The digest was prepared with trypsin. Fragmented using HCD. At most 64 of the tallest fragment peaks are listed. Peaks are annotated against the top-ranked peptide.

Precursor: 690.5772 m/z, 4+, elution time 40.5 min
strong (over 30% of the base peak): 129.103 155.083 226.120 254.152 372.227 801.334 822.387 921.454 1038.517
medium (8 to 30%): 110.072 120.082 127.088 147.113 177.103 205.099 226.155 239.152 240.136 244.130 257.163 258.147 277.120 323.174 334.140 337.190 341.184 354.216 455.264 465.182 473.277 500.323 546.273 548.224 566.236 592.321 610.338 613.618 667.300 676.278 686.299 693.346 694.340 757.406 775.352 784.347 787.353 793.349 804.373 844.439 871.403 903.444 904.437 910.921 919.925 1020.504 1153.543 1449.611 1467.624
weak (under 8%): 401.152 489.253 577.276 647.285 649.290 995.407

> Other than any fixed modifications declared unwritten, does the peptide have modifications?
Yes. Mods: deamidation on N16.

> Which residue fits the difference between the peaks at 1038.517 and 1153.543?
That is a gap of 115.026, so it matches asparagine (N) with deamidation (residue mass 115.027).

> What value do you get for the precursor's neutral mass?
2758.280 Da, obtained as 4 × (m/z − 1.00728).

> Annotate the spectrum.
ion	m/z
y1 +K	147.113
y3 +PQ	372.227
y4 +T	473.277
y5 +H	610.338
y6 +F	757.406
y7 +S	844.439
y9 +GH	1038.517
y10 +N(deam)	1153.543
y10^2	577.276
y14^2	793.349
y16^2 +GV	871.403
y17^2 +P	919.925
y17^3	613.618
b2 +KQ	257.163
b4 +TM	489.253
b5 +G	546.273
b6 +F	693.346
b7 +E	822.387
b8 +V	921.454
y1-H2O	129.103
y2-NH3	258.147
y3-H2O	354.216
y4-H2O	455.264
y5-H2O	592.321
y9-H2O	1020.504
y14-H2O^2	784.347
y17-H2O^2	910.921
b2-H2O	239.152
b2-NH3	240.136
b3-NH3	341.184
b7-H2O	804.373
b8-H2O	903.444
b8-NH3	904.437
int PG-CO	127.088
int PG	155.083
int GF-CO	177.103
int GF	205.099
int PQ	226.120
int GVS	244.130
int VPG	254.152
int FE	277.120
int GFE	334.140
int MGFE	465.182
H immonium	110.072
F immonium	120.082

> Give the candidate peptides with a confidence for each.
KQTMGFEVPGVSSEEN(deam)GHSFHTPQK
Conf.: 99%

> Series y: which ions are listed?
y1, y3, y4, y5, y6, y7, y9, y10, y14, y16 and y17.

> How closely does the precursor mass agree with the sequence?
Calculated m/z: 690.5737; error: +5.1 ppm.

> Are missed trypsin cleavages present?
The count is 1, after K1.

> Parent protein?
HBS1-like protein (HBS1L, Q9Y450), residues 171 to 195.